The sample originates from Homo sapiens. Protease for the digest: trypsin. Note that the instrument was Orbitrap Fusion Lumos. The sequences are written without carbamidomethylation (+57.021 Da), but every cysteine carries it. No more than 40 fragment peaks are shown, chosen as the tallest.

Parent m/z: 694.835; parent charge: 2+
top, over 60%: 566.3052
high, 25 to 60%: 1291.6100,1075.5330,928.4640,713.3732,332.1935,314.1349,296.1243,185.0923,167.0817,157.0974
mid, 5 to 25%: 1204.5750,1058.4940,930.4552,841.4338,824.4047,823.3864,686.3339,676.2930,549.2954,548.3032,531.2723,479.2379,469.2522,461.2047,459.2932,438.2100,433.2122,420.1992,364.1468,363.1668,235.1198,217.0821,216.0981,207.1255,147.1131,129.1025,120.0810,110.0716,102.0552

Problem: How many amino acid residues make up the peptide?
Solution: 12 residues long.

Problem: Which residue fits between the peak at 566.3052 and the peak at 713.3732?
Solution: Here the gap is 147.0680, a match for phenylalanine (F) with its residue mass of 147.0684.

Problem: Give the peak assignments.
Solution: 147.1131: y1 +K, 332.1935: y3 +GQ, 469.2522: y4 +H, 566.3052: y5 +P, 713.3732: y6 +F, 841.4338: y7 +Q, 928.4640: y8 +S, 1075.5330: y9 +F, 1204.5750: y10 +E, 1291.6100: y11 +S, 185.0923: b2 +PS, 314.1349: b3 +E, 461.2047: b4 +F, 676.2930: b6 +SQ, 129.1025: y1-18, 824.4047: y7-17, 167.0817: b2-18, 296.1243: b3-18, 157.0974: a2, 433.2122: a4, 207.1255: int PH-28, 216.0981: int SQ, 217.0821: int SE, 235.1198: int PH, 363.1668: int FSQ, 420.1992: int PHGQ, 102.0552: Imm-E, 110.0716: Imm-H, 120.0810: Imm-F

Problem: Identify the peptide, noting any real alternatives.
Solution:
#1 PSEFSQFPHGQK, probability 99%

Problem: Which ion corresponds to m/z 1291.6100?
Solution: m/z 1291.6100 = y11; the last 11 residues (SEFSQFPHGQK), charge 1+.

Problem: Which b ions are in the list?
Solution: b2, b3, b4 and b6.

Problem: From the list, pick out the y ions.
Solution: y1, y3, y4, y5, y6, y7, y8, y9, y10 and y11.

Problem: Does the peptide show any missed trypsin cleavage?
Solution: None were missed.